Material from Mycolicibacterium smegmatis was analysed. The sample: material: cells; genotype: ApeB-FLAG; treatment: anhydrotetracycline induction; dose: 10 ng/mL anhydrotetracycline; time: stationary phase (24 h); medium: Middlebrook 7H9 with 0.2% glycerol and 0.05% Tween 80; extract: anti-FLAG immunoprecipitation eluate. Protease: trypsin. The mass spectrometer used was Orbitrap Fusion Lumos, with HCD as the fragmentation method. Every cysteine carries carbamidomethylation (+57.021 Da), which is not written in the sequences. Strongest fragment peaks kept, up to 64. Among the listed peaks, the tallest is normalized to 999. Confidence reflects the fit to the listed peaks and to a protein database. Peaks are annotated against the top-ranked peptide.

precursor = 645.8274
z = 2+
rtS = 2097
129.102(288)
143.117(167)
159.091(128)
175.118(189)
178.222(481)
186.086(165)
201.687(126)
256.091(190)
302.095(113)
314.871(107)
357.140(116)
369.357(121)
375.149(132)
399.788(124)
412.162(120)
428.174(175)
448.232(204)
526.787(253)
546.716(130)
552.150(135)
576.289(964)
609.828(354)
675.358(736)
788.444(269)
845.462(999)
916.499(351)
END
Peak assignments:
175.12 → y(1) +R
448.23 → y(4) +AMA
576.29 → y(6) +GA
675.36 → y(7) +V
788.44 → y(8) +L
845.46 → y(9) +G
916.50 → y(10) +A
375.15 → b(4)
256.09 → b(3)-H2O
357.14 → b(4)-H2O
428.17 → b(5)-H2O
Match: ASDTAGLVGAAMAR
Confidence in the match: confident
Modifications: none
Calculated monoisotopic mass: 1289.6398 Da
Precursor mass error: +0.4 ppm
Cleavages seen: 7 of 13
Protein match: PTS system, Fru family protein, IIABC components (MSMEG_0085, A0QNL3)
Protein positions: 38-51
Organism: Mycolicibacterium smegmatis
Order not shown by the fragments: A1-T4, G9-A10, A11-A13